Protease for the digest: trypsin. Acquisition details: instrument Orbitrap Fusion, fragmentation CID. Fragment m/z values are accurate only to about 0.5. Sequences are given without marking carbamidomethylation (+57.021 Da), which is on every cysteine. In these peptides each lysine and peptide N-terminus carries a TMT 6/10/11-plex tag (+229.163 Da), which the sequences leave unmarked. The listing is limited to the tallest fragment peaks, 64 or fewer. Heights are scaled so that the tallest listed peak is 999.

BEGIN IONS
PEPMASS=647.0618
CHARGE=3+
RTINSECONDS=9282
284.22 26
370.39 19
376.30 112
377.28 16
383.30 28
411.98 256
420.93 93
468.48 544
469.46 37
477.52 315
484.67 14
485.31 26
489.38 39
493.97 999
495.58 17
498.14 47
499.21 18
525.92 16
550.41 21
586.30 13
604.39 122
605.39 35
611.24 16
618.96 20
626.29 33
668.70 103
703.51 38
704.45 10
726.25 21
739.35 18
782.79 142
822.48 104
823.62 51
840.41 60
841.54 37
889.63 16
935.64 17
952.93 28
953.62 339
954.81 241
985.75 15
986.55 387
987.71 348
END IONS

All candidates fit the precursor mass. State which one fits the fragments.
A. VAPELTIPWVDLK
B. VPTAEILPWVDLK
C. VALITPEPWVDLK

Option A. Matched b and y ions by option: 12 for A, 10 for B and 9 for C.

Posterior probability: 99%
Peaks accounted for: y1 376.30 | y1+i 377.28 | b6-H2O^2 411.98 | b6^2 420.93 | b7-H2O^2 468.48 | b7^2 477.52 | y2 489.38 | y6^2 493.97 | y7^2 550.41 | y3 604.39 | y3+i 605.39 | b9^2 618.96 | b4 626.29 | b10^2 668.70 | y4 703.51 | y4+i 704.45 | b12^2 782.79 | b6-H2O 822.48 | b6-H2O+i 823.62 | b6 840.41 | b6+i 841.54 | b7 953.62 | b7+i 954.81 | y6 986.55